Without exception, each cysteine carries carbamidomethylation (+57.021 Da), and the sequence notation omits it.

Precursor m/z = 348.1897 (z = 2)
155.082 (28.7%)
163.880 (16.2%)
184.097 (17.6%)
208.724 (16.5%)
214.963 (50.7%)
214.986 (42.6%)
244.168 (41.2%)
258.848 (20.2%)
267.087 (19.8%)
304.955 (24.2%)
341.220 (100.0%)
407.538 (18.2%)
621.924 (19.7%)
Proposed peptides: {"GPAEPPK": "highly likely, 95%"}
Mods: none | Calculated monoisotopic mass: 694.3650 Da | Precursor mass error: -0.2 ppm | Share of listed intensity explained: 41% | Cleavages seen: 3 of 6 | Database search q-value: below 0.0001 | From protein: Mycosin-5 (mycP5, O53945) | Residues: 528-534
Labelled peaks: 155.082 is b(2)+ | 244.168 is y(2)+ | 341.220 is y(3)+

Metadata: The origin of the sample is Mycobacterium tuberculosis. Proteogenomic and multi-omics characterisation of Mycobacterium tuberculosis strain RUS_B0, a representative of the Beijing B0/W148 cluster, compared with reference strain H37Rv. Label-free proteomics of cultured cells was combined with genome and RNA-seq data to find expression differences, correct gene start sites and identify new genes; the H37Rv proteome came from a separate dataset. The sample: material: cells; medium: Middlebrook 7H9 with OADC; extract: whole-cell lysate, in-gel trypsin digest. Protein digestion was performed with trypsin. The data come from Q Exactive.